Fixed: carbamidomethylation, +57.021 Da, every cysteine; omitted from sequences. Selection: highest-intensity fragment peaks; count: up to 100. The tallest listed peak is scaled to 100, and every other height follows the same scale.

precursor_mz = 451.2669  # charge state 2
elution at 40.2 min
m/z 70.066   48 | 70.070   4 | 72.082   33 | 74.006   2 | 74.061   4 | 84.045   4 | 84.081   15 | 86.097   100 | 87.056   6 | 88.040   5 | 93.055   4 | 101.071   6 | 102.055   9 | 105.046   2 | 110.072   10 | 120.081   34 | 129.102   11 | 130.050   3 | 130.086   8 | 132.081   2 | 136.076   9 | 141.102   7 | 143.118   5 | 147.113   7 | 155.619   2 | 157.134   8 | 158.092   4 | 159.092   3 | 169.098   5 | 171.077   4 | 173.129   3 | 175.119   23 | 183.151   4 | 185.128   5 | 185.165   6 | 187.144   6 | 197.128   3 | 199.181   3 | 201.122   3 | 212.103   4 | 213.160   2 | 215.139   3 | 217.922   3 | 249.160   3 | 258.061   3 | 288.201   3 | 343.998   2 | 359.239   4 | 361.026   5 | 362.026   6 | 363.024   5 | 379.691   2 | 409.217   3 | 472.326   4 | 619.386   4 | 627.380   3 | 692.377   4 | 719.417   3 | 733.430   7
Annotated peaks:
mz,ion
175.119,y1
359.239,y3
472.326,y4
619.386,y5
733.430,y6
169.098,b2
158.092,y1-NH3
141.102,a2
157.134,int LA-CO
185.128,int LA
212.103,int PN
70.066,imm P
86.097,imm L/I
87.056,imm N
120.081,imm F
Rank 1: APNFLLAR
Posterior probability: 95%
Other contenders: none
Mass error: +1.2 ppm
Matched intensity: 53%
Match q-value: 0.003
Protein: Paraneoplastic antigen-like protein 5 (Pnma5, Q5DTT8)
Residues: 480-487
Residues the ladder does not order: A1-P2, L6-A7

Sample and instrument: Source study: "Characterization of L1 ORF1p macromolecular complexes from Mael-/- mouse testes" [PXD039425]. Taxon: Mus musculus. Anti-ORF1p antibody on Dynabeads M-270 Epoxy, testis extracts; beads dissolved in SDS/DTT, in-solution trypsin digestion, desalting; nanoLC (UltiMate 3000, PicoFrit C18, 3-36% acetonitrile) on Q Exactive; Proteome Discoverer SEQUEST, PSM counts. Sample conditions: strain: C57BL/6; material: testis extract; genotype: Mael knockout; time: 3 months of age; treatment: anti-ORF1p immunoprecipitation; rnase treatment: RNase A, T1 and I. The digestion used trypsin. Instrument used: Q Exactive. Fragmentation used: HCD.